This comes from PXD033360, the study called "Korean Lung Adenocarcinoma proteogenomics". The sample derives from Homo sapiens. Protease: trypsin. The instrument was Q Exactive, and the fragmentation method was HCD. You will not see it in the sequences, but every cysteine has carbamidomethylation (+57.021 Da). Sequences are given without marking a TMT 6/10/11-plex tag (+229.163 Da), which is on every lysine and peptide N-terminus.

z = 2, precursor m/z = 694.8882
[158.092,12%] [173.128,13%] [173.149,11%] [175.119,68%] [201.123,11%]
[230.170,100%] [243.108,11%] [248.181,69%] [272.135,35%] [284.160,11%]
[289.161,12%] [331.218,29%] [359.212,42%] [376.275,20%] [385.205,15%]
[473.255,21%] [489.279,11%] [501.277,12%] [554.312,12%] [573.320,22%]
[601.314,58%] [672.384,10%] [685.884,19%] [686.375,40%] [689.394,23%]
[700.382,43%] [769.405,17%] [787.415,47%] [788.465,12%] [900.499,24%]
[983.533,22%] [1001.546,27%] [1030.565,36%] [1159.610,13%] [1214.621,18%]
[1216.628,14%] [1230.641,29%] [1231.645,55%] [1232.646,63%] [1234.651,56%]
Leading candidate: ENQVSLTVNR
Probability correct: 0.99
Calculated monoisotopic mass: 1387.7622 Da
Mass error: -0.3 ppm
Protein: Immunoglobulin superfamily member 6 (IGSF6, O95976)
Protein positions: 98-107
Residues the ladder does not order: none
Fragment matches: 175.119 is y1; 289.161 is y2; 489.279 is y4; 689.394 is y6; 788.465 is y7; 1030.565 is y9; 359.212 is b1; 473.255 is b2; 601.314 is b3; 700.382 is b4; 787.415 is b5; 900.499 is b6; 1001.546 is b7; 158.092 is y1-NH3; 272.135 is y2-NH3; 769.405 is b5-H2O; 983.533 is b7-H2O; 331.218 is a1; 573.320 is a3; 672.384 is a4; 685.884 is precursor-H2O(2+); 686.375 is precursor-NH3(2+); 173.128 is int(SL-CO); 201.123 is int(SL); 243.108 is int(NQ); 230.170 is tag ion